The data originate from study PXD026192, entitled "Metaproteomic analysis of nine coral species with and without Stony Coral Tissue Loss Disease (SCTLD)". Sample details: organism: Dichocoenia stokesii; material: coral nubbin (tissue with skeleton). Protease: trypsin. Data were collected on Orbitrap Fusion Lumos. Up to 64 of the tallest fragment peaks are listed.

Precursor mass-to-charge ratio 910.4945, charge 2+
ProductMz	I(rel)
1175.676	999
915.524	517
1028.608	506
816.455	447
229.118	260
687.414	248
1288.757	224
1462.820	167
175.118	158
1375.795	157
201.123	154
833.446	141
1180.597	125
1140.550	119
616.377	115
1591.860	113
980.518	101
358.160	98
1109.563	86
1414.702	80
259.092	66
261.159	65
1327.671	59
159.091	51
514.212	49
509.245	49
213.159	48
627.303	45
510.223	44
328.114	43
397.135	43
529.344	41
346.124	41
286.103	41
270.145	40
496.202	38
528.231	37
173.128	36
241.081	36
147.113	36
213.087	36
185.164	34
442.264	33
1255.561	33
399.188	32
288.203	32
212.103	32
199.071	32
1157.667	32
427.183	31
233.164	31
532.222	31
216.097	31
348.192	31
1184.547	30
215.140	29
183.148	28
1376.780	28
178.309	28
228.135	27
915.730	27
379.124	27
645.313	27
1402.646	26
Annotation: 175.118 is y1 | 288.203 is y2 | 529.344 is y4 | 616.377 is y5 | 687.414 is y6 | 816.455 is y7 | 915.524 is y8 | 1028.608 is y9 | 1175.676 is y10 | 1288.757 is y11 | 1375.795 is y12 | 1462.820 is y13 | 1591.860 is y14 | 229.118 is b2 | 358.160 is b3 | 532.222 is b5 | 645.313 is b6 | 1157.667 is y10-H2O | 427.183 is b4-H2O | 514.212 is b5-H2O | 627.303 is b6-H2O | 201.123 is a2 | 185.164 is int LV-CO | 213.159 is int LV | 216.097 is int SQ | 233.164 is int IF-CO | 241.081 is int EE-H2O | 259.092 is int EE | 261.159 is int IF | 328.114 is int EES-H2O | 346.124 is int EES | 348.192 is int SIF | 442.264 is int SQIL
Leading candidate: VEESSIFLVEASQILR (high)
Precursor error: +0.9 ppm
Bond coverage: 13 of 15
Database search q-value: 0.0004
Precursor neutral mass: 1818.974 Da